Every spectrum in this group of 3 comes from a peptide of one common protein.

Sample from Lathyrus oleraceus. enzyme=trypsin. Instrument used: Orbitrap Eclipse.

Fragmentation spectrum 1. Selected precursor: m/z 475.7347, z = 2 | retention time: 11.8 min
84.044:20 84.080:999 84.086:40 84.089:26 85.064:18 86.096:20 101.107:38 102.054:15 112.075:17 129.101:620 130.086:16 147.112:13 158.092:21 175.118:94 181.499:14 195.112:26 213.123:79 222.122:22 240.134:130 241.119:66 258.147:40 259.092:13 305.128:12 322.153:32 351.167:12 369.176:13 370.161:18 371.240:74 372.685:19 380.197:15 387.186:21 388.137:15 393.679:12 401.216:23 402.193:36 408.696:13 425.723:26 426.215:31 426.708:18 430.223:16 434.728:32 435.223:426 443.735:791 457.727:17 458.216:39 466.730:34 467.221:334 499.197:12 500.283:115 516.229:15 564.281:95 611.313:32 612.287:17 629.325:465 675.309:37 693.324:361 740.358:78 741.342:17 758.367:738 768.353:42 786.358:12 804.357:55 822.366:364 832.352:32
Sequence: KEEELM(ox)R - confident, 99%
Interpreted peaks: 84.044 (immonium E-H2O), 84.080 (immonium K-NH3), 86.096 (immonium L/I), 101.107 (a1), 102.054 (immonium E), 158.092 (y1-NH3), 175.118 (y1), 240.134 (b2-H2O), 241.119 (b2-NH3), 258.147 (b2), 305.128 (y2-NH3), 322.153 (y2), 369.176 (b3-H2O), 370.161 (b3-NH3), 371.240 (y3-CH4SO), 387.186 (b3), 388.137 (int(EEE)), 443.735 (precursor-CH4SO++), 466.730 (precursor-H2O++), 467.221 (precursor-NH3++), 499.197 (b4-NH3), 500.283 (y4-CH4SO), 516.229 (b4), 564.281 (y4), 612.287 (b5-NH3), 629.325 (y5-CH4SO), 675.309 (y5-H2O), 693.324 (y5), 758.367 (y6-CH4SO), 804.357 (y6-H2O), 822.366 (y6)

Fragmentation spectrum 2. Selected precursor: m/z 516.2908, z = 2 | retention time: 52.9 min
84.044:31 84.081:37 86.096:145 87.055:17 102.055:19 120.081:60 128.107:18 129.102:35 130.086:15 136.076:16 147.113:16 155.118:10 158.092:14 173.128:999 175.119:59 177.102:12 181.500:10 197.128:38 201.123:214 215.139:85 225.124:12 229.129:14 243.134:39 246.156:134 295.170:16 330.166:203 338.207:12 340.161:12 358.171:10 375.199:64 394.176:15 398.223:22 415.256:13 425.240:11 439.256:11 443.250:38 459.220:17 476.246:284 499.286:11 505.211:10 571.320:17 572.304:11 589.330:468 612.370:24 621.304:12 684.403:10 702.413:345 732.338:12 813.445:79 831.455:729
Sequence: SIEILTEAR - confident, 99%
Interpreted peaks: 84.044 (immonium E-H2O), 86.096 (immonium L/I), 102.055 (immonium E), 158.092 (y1-NH3), 173.128 (a2), 175.119 (y1), 197.128 (int(LT-H2O)), 201.123 (b2), 215.139 (int(LT)), 225.124 (int(IE-H2O)), 229.129 (y2-NH3), 243.134 (int(IE)), 246.156 (y2), 295.170 (y5++), 330.166 (b3), 358.171 (y3-NH3), 375.199 (y3), 415.256 (a4), 425.240 (b4-H2O), 443.250 (b4), 459.220 (y4-NH3), 476.246 (y4), 571.320 (y5-H2O), 572.304 (y5-NH3), 589.330 (y5), 684.403 (y6-H2O), 702.413 (y6), 813.445 (y7-H2O), 831.455 (y7)
Further peaks fit a co-eluting peptide: KIEQLLAQVQC(cam)SK (3+, m/z 515.62): 147.113 (y1), 394.176 (y3), 499.286 (b4), 612.370 (b5), 621.304 (y5)

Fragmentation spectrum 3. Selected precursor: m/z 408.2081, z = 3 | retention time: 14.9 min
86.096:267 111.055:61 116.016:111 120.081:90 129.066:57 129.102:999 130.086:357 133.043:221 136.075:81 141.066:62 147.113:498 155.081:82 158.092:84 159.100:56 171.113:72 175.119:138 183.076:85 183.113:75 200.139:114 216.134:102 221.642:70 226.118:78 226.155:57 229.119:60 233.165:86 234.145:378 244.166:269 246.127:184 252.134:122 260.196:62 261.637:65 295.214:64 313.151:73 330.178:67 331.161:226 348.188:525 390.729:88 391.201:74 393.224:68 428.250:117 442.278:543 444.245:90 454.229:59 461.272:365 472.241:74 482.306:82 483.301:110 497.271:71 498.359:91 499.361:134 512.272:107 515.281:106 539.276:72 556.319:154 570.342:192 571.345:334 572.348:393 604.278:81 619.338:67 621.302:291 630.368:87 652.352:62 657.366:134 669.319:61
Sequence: AKLDSSC(cam)INSK - confident, 99%
Interpreted peaks: 86.096 (immonium L/I), 129.102 (y1-H2O), 130.086 (y1-NH3), 133.043 (immonium C(cam)), 147.113 (y1), 183.113 (b2-NH3), 200.139 (b2), 216.134 (y2-H2O), 234.145 (y2), 295.214 (b3-H2O), 330.178 (y3-H2O), 331.161 (y3-NH3), 348.188 (y3), 428.250 (b4), 444.245 (y4-NH3), 461.272 (y4), 497.271 (b5-H2O), 515.281 (b5), 604.278 (y5-NH3), 621.302 (y5)

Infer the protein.
Uncharacterized protein (KIW84_064008, A0A9D4WBJ9, Pisum sativum).

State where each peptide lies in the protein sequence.
KEEELMR (224-230), SIEILTEAR (267-275), AKLDSSCINSK (574-584).

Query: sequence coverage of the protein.
Of the 686 residues in the protein, the peptides cover 27, or 4%.